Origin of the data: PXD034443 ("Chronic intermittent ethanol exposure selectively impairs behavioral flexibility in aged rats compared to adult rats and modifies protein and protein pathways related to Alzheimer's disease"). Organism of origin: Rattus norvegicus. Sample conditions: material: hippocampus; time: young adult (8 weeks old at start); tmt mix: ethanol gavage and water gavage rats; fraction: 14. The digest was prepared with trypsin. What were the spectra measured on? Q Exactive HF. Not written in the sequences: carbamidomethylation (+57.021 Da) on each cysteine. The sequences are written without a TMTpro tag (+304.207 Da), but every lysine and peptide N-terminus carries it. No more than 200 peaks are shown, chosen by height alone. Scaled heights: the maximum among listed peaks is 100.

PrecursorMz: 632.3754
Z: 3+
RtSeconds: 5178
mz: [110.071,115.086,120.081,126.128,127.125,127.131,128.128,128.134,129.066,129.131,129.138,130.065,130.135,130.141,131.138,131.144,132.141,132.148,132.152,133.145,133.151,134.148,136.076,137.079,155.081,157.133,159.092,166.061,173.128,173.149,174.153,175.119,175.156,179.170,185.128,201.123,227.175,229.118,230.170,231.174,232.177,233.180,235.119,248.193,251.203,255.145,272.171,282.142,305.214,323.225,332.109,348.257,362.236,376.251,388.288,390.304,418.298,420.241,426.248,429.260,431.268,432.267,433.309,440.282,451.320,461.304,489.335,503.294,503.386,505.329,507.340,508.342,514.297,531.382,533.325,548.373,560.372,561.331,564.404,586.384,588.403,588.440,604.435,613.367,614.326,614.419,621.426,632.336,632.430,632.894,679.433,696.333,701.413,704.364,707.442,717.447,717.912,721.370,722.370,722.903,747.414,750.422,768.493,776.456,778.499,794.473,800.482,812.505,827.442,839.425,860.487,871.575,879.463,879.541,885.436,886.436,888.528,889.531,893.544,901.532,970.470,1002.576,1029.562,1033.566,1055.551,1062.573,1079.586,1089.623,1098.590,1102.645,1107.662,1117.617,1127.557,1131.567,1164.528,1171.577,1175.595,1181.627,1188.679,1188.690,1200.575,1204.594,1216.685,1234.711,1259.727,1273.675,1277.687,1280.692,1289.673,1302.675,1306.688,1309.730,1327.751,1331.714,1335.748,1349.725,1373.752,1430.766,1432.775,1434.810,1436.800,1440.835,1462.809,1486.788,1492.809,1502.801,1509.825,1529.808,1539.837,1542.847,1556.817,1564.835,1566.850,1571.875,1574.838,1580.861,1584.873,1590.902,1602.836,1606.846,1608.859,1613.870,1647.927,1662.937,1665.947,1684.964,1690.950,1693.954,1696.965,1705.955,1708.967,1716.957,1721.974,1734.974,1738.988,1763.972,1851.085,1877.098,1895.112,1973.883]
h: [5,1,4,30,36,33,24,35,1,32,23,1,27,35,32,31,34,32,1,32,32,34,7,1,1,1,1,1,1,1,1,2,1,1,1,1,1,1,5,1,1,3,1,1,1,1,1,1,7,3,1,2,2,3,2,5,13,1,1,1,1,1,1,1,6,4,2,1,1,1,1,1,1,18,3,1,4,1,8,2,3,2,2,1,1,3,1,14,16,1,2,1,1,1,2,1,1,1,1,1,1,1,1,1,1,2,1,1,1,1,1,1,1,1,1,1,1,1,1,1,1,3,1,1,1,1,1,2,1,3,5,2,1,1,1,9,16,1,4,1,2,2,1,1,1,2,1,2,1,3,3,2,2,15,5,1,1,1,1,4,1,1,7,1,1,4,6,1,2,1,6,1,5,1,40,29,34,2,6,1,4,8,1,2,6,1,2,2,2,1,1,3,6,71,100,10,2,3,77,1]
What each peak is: -
Candidate sequences: none found
Neutral mass: 1894.104 Da